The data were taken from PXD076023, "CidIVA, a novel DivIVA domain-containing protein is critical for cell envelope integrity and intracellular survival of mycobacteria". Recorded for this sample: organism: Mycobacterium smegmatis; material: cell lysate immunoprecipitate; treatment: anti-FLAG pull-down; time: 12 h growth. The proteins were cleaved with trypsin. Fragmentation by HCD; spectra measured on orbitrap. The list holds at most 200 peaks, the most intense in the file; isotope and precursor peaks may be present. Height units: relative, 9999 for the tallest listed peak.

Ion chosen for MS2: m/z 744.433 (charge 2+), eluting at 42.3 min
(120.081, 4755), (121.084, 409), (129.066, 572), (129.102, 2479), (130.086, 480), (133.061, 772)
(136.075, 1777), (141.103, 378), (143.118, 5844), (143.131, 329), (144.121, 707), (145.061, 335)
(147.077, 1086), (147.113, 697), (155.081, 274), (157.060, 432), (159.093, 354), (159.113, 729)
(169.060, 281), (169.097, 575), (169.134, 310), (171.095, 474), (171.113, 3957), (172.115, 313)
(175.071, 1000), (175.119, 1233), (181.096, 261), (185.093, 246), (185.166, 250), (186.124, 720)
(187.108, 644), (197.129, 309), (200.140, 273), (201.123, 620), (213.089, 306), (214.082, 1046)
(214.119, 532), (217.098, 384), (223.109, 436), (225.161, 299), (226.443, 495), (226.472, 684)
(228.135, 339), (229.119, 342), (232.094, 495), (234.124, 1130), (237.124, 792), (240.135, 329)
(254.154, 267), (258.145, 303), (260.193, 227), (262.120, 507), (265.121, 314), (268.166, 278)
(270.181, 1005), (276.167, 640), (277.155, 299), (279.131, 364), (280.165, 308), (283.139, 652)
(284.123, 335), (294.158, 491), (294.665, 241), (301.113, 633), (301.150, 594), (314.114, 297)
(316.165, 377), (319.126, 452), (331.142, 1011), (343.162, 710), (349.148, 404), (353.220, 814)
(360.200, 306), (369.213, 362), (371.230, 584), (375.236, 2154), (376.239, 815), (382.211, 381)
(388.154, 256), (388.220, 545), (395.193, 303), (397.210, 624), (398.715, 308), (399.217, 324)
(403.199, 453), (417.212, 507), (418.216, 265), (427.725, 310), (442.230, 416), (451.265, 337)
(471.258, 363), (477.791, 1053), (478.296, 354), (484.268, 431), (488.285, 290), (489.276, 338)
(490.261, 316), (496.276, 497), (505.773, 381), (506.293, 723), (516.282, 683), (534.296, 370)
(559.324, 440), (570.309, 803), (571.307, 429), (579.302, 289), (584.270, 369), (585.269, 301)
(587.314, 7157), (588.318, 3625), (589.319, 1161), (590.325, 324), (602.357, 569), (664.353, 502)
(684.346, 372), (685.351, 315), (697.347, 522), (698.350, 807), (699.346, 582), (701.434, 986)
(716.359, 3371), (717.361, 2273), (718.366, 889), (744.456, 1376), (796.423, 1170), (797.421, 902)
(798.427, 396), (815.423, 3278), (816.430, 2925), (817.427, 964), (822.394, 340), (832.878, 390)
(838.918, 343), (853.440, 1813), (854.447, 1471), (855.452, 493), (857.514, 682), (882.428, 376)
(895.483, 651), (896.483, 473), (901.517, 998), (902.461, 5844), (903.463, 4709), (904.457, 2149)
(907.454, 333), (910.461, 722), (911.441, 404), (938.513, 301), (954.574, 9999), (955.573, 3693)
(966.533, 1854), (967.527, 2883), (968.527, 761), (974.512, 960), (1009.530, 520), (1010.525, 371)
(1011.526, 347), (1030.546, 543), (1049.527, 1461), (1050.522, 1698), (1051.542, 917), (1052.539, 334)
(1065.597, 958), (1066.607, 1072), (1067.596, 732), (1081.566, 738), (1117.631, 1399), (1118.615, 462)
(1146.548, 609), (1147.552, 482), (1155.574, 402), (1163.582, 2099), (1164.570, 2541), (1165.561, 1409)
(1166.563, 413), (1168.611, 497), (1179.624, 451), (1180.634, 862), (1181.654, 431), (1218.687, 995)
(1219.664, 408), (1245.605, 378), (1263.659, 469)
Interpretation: LGVTYPGVVTGGIVR
Reliability: firm, 99%
Modified residues: none
Monoisotopic mass: 1486.8508 Da
Share of listed intensity explained: 23%
Order not shown by the fragments: L1-G2, G7-V8, T10-V14
Peak identities:
Y immonium 136.075
a2 143.118
a2 13C 144.121
b2 171.113
b2 13C 172.115
y1 175.119
int. GGI 228.135
int. GVT-H2O 240.135
int. GVT 258.145
b3 270.181
b4-H2O 353.220
b4 371.230
int. YPGV 417.212
int. YPGV 13C 418.216
y10²⁺ 477.791
y10²⁺ 13C 478.296
b5-H2O 516.282
b5 534.296
y11²⁺ 559.324
y6 602.357
y7 701.434
y9 857.514
y10 954.574
y10 13C 955.573
y11 1117.631
y12 1218.687
Looks chimeric with: AVVDGKPADIVNFSVEPDVTR/3 at m/z 743.39, with y2 276.167, y3 375.236, b5 442.230, y4 490.261, y5 587.314, y6 716.359, y7 815.423, b9 853.440, y8 902.461, b10 966.533, y9 1049.527, b11 1065.597